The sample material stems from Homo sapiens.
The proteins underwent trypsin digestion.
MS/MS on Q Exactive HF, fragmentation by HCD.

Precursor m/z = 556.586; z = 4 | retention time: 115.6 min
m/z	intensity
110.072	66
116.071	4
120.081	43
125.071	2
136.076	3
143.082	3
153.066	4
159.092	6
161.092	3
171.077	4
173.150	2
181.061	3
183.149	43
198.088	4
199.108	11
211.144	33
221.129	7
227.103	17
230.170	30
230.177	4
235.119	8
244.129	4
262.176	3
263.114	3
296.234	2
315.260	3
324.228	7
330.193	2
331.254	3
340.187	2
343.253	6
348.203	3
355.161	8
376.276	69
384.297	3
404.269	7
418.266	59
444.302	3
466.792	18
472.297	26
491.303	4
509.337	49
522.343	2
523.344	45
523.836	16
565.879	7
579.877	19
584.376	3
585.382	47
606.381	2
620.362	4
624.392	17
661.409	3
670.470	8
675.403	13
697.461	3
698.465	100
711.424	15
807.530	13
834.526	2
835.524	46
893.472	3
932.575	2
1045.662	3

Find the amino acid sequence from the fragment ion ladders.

The uncharged mass of the precursor at m/z 556.586 (4+) is 2222.315 Da.

y ions: C-terminus first, starting mass water plus a proton (19.018):
y1 376.276: +357.258 = K(+229.16)
y2 523.344: +147.068 = F
y3 624.392: +101.048 = T
y4 711.424: +87.032 = S
Remaining mass between the last y ion and MH+: 1511.90 = a gap, left open

Reading from the N-terminal end, the b series starts at a proton (1.007):
b1 343.253: +342.246 = L/I with the terminal +229.16
b2 472.297: +129.044 = E
b3 585.382: +113.085 = L/I
b4 698.465: +113.083 = L/I
b5 835.524: +137.059 = H
b6 932.575: +97.051 = P
b7 1045.662: +113.087 = L/I

Given the precursor mass, the b ion at 1045.662 and the y ion at 711.424 break bonds that are 467.24 apart: a gap, left open

What the steps support is [TMT6plex]-LELLHPL{467.24}STFK[TMT6plex]; they leave the rest open. L is written for L/I.

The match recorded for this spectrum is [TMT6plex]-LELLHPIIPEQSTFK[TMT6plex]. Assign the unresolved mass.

467.24 Da is IPEQ, whose residues add up to 467.238.
Total: 2222.308 Da calculated, 2222.315 Da from the precursor.

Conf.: near certain, 99%
Annotation: y1 (376.276); y2 (523.344); y2++ (262.176); y3 (624.392); y4 (711.424); b1 (343.253); b2 (472.297); b3 (585.382); b4 (698.465); b5 (835.524); b5++ (418.266); b6 (932.575); b6++ (466.792); b7 (1045.662); b8++ (579.877); y3-H2O (606.381); a1 (315.260); a2 (444.302); a4 (670.470); a5 (807.530); internal-PI-CO (183.149); internal-PE-CO (199.108); internal-PI (211.144); internal-PE (227.103); internal-HP (235.119); internal-PII (324.228); internal-IPE (340.187); internal-LHP (348.203); internal-PEQ (355.161); immonium H (110.072); immonium F (120.081); tag ion (230.170)